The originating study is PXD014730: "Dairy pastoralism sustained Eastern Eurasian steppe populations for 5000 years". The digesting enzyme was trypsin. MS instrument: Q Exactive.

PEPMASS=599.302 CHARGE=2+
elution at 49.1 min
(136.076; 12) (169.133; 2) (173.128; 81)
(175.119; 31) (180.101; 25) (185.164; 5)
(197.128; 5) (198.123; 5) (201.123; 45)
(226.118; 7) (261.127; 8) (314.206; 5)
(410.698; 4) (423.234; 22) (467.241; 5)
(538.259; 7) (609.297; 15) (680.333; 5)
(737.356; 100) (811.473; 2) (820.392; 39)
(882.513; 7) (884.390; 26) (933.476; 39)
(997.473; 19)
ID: TVLM[Oxidation]GAADTFR, secure, 99%
Elemental formula: C51H84N14O17S
Theoretical neutral mass: 1196.5860 Da
Share of listed intensity explained: 85%
Bonds covered: 8 of 10
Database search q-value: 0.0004
Stretches of unproven order: T1-V2, T9-F10
Matched peaks:
y1 +R 175.12
y3 +TF 423.23
y4 +D 538.26
y5 +A 609.30
y6 +A 680.33
y7 +G 737.36
y8 +M[Oxidation] 884.39
y9 +L 997.47
b2 +TV 201.12
b3 +L 314.21
y8-CH4SO 820.39
y9-CH4SO 933.48
a2 173.13
int(LM[Oxidation]) 261.13